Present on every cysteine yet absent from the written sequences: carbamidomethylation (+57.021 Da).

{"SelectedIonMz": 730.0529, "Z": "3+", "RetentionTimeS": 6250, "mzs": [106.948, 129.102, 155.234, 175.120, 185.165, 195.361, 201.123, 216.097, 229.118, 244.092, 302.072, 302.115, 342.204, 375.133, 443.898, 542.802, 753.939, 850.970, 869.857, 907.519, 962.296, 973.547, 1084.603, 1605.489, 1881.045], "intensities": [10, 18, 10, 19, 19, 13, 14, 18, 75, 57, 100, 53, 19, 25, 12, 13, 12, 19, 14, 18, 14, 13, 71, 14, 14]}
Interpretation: NEMLNNFIKPGLEDLAITR (confidence 0.90)
Theoretical neutral mass: 2187.1358 Da | Mass error: +0.5 ppm | Intensity explained: 36% | Backbone bonds with an ion: 5 of 18 | Residues whose order the peaks leave open: N1-E2, N5-K9, P10-T18
Matched peaks: 175.120 = y1; 216.097 = a2; 244.092 = b2; 375.133 = b3; 542.802 = y10^2; 850.970 = y15^2; 907.519 = y16^2; 1084.603 = y10

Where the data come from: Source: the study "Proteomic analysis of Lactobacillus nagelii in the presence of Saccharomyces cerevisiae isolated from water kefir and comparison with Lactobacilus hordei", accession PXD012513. Sample conditions: organism: Liquorilactobacillus hordei; strain: TMW 1.1822; material: whole culture cells; treatment: none (single culture); time: 10 hour; medium: water kefir medium. The protease used was trypsin. MS2 spectra: HCD, acquired on Q Exactive HF.